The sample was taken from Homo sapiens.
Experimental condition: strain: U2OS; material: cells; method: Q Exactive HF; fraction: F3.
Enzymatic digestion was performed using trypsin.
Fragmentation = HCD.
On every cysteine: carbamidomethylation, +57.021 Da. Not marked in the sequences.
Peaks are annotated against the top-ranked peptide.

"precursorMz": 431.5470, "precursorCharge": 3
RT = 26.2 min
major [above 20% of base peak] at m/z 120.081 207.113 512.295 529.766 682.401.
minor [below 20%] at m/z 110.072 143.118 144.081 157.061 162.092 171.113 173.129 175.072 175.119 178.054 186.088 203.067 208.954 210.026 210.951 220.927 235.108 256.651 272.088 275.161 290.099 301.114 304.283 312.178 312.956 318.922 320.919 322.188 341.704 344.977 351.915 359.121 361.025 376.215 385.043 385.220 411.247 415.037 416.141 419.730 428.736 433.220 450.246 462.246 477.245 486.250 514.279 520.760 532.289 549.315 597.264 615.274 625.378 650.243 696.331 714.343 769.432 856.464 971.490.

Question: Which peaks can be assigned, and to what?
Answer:
* 175.119 = y1
* 312.178 = y2
* 411.247 = y3
* 512.295 = y4
* 256.651 = y4++
* 625.378 = y5
* 682.401 = y6
* 341.704 = y6++
* 769.432 = y7
* 385.220 = y7++
* 856.464 = y8
* 428.736 = y8++
* 971.490 = y9
* 486.250 = y9++
* 529.766 = y10++
* 235.108 = b2
* 376.215 = y7-H2O++
* 419.730 = y8-H2O++
* 477.245 = y9-H2O++
* 520.760 = y10-H2O++
* 650.243 = b7-H2O
* 207.113 = a2
* 143.118 = internal GL-CO
* 157.061 = internal SS-H2O
* 171.113 = internal GL
* 175.072 = internal SS
* 203.067 = internal SD
* 272.088 = internal SDS-H2O
* 290.099 = internal SDS
* 110.072 = Imm-H
* 120.081 = Imm-F

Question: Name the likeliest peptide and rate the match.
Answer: SFSDSSGLTVHR
Confidence: 99%

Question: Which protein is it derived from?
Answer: Zinc finger protein 267 (ZNF267, Q14586), residues 584 to 595.

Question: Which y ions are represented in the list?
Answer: y1, y2, y3, y4, y5, y6, y7, y8, y9 and y10.

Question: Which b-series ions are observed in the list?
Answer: b2.